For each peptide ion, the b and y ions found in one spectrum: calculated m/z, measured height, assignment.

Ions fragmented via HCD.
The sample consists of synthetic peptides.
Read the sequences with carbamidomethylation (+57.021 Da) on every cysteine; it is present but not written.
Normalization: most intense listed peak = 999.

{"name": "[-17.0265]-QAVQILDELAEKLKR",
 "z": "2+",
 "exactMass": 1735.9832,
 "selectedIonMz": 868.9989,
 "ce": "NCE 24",
 "ms2": [[523.287,999,"b5"],[410.203,919,"b4"],[1214.710,759,"y10"],[1101.626,729,"y9"],[986.599,599,"y8"],[175.119,569,"y1"],[636.372,420,"b6"],[728.430,290,"y12^2+"],[744.473,280,"y6"],[544.393,250,"y4"],[1562.879,240,"b14"],[664.401,230,"y11^2+"],[857.557,230,"y7"],[1327.794,220,"y11"],[416.298,200,"y3"],[880.441,200,"b8"],[673.436,190,"y5"],[607.859,180,"y10^2+"],[777.964,180,"y13^2+"],[282.145,170,"b3"],[303.214,150,"y2"],[1434.784,130,"b13"],[993.525,100,"b9"],[751.398,90,"b7"],[493.803,60,"y8^2+"]]}

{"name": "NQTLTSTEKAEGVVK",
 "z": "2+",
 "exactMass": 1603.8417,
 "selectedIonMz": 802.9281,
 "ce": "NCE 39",
 "ms2": [[243.109,999,"b2"],[246.181,320,"y2"],[1148.616,300,"y11"],[147.113,290,"y1"],[344.156,290,"b3"],[402.271,270,"y4"],[602.351,240,"y6"],[1047.568,180,"y10"],[531.314,140,"y5"],[730.446,140,"y7"],[960.536,120,"y9"],[1261.700,120,"y12"],[1362.747,100,"y13"],[859.488,90,"y8"],[524.288,30,"y10^2+"],[574.812,30,"y11^2+"]]}

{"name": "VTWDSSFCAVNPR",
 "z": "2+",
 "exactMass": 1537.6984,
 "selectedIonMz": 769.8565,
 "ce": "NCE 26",
 "ms2": [[1037.483,999,"y9"],[1152.510,999,"y10"],[386.215,859,"y3"],[716.351,789,"y6"],[272.172,689,"y2"],[863.419,679,"y7"],[950.451,659,"y8"],[669.798,509,"y11^2+"],[1338.590,460,"y11"],[556.320,380,"y5"],[201.123,370,"b2"],[1153.498,340,"b10"],[485.283,210,"y4"],[502.230,190,"b4"],[720.322,120,"y12^2+"],[589.262,100,"b5"],[175.119,80,"y1"],[1054.430,70,"b9"]]}

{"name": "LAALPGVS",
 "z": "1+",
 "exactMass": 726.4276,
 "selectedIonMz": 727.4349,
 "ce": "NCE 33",
 "ms2": [[359.193,999,"y4"],[256.166,579,"b3"],[185.128,180,"b2"],[205.118,60,"y2"],[472.277,60,"y5"],[369.250,40,"b4"],[262.140,30,"y3"],[622.392,20,"b7"],[523.324,10,"b6"]]}

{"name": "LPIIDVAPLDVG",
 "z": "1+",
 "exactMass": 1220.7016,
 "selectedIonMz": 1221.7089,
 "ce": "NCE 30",
 "ms2": [[324.228,999,"b3"],[500.271,769,"y5"],[211.144,739,"b2"],[552.339,719,"b5"],[651.408,589,"b6"],[722.445,569,"b7"],[571.309,330,"y6"],[437.312,260,"b4"],[1047.609,80,"b10"],[819.497,70,"b8"],[1146.677,60,"b11"],[290.135,50,"y3"]]}

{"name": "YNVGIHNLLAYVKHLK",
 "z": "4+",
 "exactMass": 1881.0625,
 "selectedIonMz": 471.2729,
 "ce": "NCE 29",
 "ms2": [[535.659,999,"y14^3+"],[753.451,859,"y13^2+"],[502.637,789,"y13^3+"],[668.398,769,"y11^2+"],[278.114,569,"b2"],[787.482,420,"y6"],[573.674,410,"y15^3+"],[858.520,390,"y7"],[147.113,380,"y1"],[599.869,320,"y10^2+"],[445.935,300,"y11^3+"],[525.351,280,"y4"],[397.256,240,"y3"],[429.763,240,"y7^2+"],[624.419,240,"y5"],[394.245,200,"y6^2+"],[260.197,170,"y2"],[971.604,120,"y8"],[483.629,90,"y12^3+"],[486.305,90,"y8^2+"],[802.985,70,"y14^2+"],[679.367,60,"b12^2+"],[312.713,50,"y5^2+"],[724.940,50,"y12^2+"]]}

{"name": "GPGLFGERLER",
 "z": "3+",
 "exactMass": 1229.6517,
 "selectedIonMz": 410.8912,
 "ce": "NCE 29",
 "ms2": [[538.796,999,"y9^2+"],[453.743,270,"y7^2+"],[510.285,120,"y8^2+"],[155.081,90,"b2"],[175.119,80,"y1"],[212.103,60,"b3"],[380.209,60,"y6^2+"],[287.177,40,"y4^2+"],[417.246,20,"y3"],[587.322,20,"y10^2+"]]}